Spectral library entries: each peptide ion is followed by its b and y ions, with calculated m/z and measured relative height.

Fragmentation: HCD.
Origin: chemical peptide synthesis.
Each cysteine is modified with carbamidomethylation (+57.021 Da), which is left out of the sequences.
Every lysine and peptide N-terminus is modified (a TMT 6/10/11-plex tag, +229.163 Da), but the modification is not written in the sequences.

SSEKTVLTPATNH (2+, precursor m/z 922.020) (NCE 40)
[156.077, 100] "y1" / [270.120, 30] "y2" / [317.202, 9] "b1" / [371.167, 16] "y3" / [404.234, 6] "b2" / [442.204, 5] "y4" / [533.277, 17] "b3" / [539.257, 24] "y5"
[545.829, 57] "b6^2" / [602.371, 61] "b7^2" / [640.305, 2] "y6" / [652.895, 39] "b8^2" / [701.421, 3] "b9^2" / [736.940, 8] "b10^2" / [890.535, 26] "b4" / [991.582, 42] "b5"
[1090.651, 38] "b6" / [1203.735, 30] "b7" / [1304.783, 13] "b8"

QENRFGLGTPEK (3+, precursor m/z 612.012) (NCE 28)
[120.081, 13] "Imm-F" / [301.689, 30] "y3^2" / [352.213, 3] "y4^2" / [358.229, 20] "b1" / [376.276, 53] "y1" / [379.211, 19] "b4^2" / [452.746, 3] "b5^2" / [481.256, 6] "b6^2"
[487.271, 25] "b2" / [505.318, 23] "y2" / [537.798, 5] "b7^2" / [566.309, 6] "b8^2" / [602.371, 100] "y3" / [616.833, 15] "b9^2" / [674.383, 25] "y10^2" / [703.419, 11] "y4"
[729.881, 12] "b11^2" / [738.904, 26] "y11^2" / [757.415, 4] "b4" / [760.440, 23] "y5" / [873.524, 5] "y6" / [930.546, 9] "y7" / [1074.589, 3] "b7" / [1077.614, 9] "y8"
[1131.611, 3] "b8" / [1232.658, 5] "b9" / [1458.754, 3] "b11" / [1476.801, 3] "y11"

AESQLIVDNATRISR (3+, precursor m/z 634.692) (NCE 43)
[175.119, 70] "y1" / [262.151, 16] "y2" / [266.172, 4] "y4^2" / [301.207, 27] "b1" / [316.696, 3] "y5^2" / [352.214, 7] "y6^2" / [375.235, 19] "y3" / [409.236, 72] "y7^2"
[430.250, 44] "b2" / [466.749, 4] "y8^2" / [517.282, 38] "b3" / [531.336, 2] "y4" / [572.825, 1] "y10^2" / [629.367, 6] "y11^2" / [632.384, 1] "y5" / [645.341, 100] "b4"
[703.421, 1] "y6" / [736.913, 3] "y13^2" / [758.425, 49] "b5" / [801.434, 10] "y14^2" / [817.464, 5] "y7" / [864.478, 2] "b14^2" / [871.509, 9] "b6" / [932.491, 2] "y8"
[1031.559, 2] "y9" / [1085.604, 5] "b8"

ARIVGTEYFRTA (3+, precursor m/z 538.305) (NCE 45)
[191.103, 24] "y2" / [285.700, 29] "b3^2" / [335.234, 2] "b4^2" / [347.204, 14] "y3" / [363.745, 2] "b5^2" / [478.790, 100] "b7^2" / [494.272, 20] "y4" / [560.322, 30] "b8^2"
[570.393, 1] "b3" / [633.856, 13] "b9^2" / [656.854, 1] "y11^2" / [657.336, 33] "y5" / [786.378, 13] "y6" / [887.426, 6] "y7" / [944.447, 19] "y8" / [956.573, 7] "b7"
[1043.516, 10] "y9" / [1119.636, 2] "b8"

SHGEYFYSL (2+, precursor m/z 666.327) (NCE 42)
[110.071, 2] "Imm-H" / [132.102, 9] "y1" / [219.134, 15] "y2" / [317.202, 11] "b1" / [320.666, 100] "b4^2" / [402.198, 34] "b5^2" / [454.261, 19] "b2" / [475.732, 1] "b6^2"
[511.283, 15] "b3" / [640.325, 67] "b4" / [803.389, 24] "b5" / [950.457, 5] "b6"

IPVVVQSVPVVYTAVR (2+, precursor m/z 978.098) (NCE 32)
[175.119, 6] "y1" / [343.254, 100] "b1" / [440.307, 3] "b2" / [446.272, 1] "y4" / [539.375, 10] "b3" / [609.336, 3] "y5" / [638.444, 13] "b4" / [708.404, 1] "y6"
[737.512, 8] "b5" / [806.975, 8] "y15^2" / [807.472, 5] "y7" / [865.571, 4] "b6" / [904.525, 26] "y8" / [952.603, 5] "b7" / [1003.594, 5] "y9" / [1051.671, 7] "b8"
[1090.625, 13] "y10" / [1218.684, 15] "y11" / [1317.753, 17] "y12" / [1416.821, 9] "y13" / [1515.889, 2] "y14" / [1612.942, 80] "y15"

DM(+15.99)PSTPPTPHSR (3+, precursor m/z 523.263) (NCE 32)
[175.119, 2] "y1" / [200.109, 1] "y3^2" / [248.635, 6] "y4^2" / [262.151, 2] "y2" / [345.197, 7] "b1" / [347.685, 13] "y6^2" / [396.212, 100] "y7^2" / [399.210, 1] "y3"
[446.735, 2] "y8^2" / [490.251, 2] "y9^2" / [492.233, 56] "b2" / [496.263, 23] "y4" / [589.285, 1] "b3" / [597.310, 8] "y5" / [676.317, 11] "b4" / [694.363, 56] "y6"
[777.365, 37] "b5" / [791.416, 57] "y7" / [892.464, 10] "y8"

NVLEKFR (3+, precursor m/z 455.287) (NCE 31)
[175.119, 58] "y1" / [322.187, 5] "y2" / [340.226, 64] "y3^2" / [344.213, 22] "b1" / [404.748, 5] "y4^2" / [443.282, 65] "b2" / [461.290, 11] "y5^2" / [510.824, 14] "y6^2"
[521.837, 100] "b5^2" / [556.366, 24] "b3" / [595.371, 77] "b6^2" / [679.445, 2] "y3" / [685.408, 28] "b4" / [808.488, 4] "y4" / [921.572, 2] "y5"